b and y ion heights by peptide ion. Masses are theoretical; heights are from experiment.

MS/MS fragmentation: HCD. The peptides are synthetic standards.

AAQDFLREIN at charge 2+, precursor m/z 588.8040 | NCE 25
```text
133.061 <627> [y1]
143.081 <248> [b2]
246.145 <110> [y2]
271.140 <219> [b3]
375.187 <43> [y3]
386.167 <36> [b4]
466.235 <346> [b8^2]
517.767 <766> [y8^2]
522.777 <97> [b9^2]
531.289 <218> [y4]
533.235 <65> [b5]
553.285 <83> [y9^2]
644.373 <323> [y5]
791.441 <154> [y6]
802.421 <66> [b7]
906.468 <1000> [y7]
931.463 <364> [b8]
1034.526 <138> [y8]
1044.547 <323> [b9]
```

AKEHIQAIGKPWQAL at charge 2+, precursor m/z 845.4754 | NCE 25
```text
331.198 <174> [y3]
466.241 <324> [b4]
579.325 <587> [b5]
614.330 <819> [y5]
680.380 <134> [b12^2]
681.388 <480> [y12^2]
707.383 <376> [b6]
744.410 <633> [b13^2]
778.421 <354> [b7]
779.928 <889> [b14^2]
799.446 <641> [y7]
891.505 <1000> [b8]
912.530 <352> [y8]
948.526 <195> [b9]
983.567 <277> [y9]
1076.621 <756> [b10]
1111.626 <300> [y10]
1224.710 <243> [y11]
1359.753 <230> [b12]
1361.769 <149> [y12]
```

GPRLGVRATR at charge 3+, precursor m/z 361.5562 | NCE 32
```text
155.081 <135> [b2]
175.119 <619> [y1]
276.167 <215> [y2]
301.690 <56> [y5^2]
311.183 <231> [b3]
330.201 <431> [y6^2]
347.204 <722> [y3]
368.732 <233> [b7^2]
386.743 <1000> [y7^2]
404.251 <85> [b8^2]
424.267 <108> [b4]
454.775 <97> [b9^2]
481.288 <454> [b5]
503.305 <58> [y4]
580.357 <198> [b6]
```

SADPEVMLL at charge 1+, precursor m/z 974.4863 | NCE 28
```text
500.199 <438> [b5]
599.267 <1000> [b6]
701.390 <222> [y6]
730.308 <907> [b7]
843.392 <750> [b8]
```

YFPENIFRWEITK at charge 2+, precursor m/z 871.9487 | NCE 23
```text
147.113 <38> [y1]
248.160 <102> [y2]
311.139 <45> [b2]
361.245 <42> [y3]
603.835 <26> [y9^2]
676.366 <29> [y5]
716.883 <1000> [y11^2]
748.372 <34> [b11^2]
790.417 <26> [y12^2]
798.896 <83> [b12^2]
979.536 <36> [y7]
1432.758 <80> [y11]
1495.737 <109> [b11]
```

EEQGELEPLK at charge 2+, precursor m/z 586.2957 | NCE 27
```text
147.113 <441> [y1]
259.092 <146> [b2]
260.197 <90> [y2]
357.250 <888> [y3]
387.151 <74> [b3]
457.253 <337> [y8^2]
486.292 <328> [y4]
599.376 <509> [y5]
728.419 <144> [y6]
785.440 <1000> [y7]
913.499 <349> [y8]
```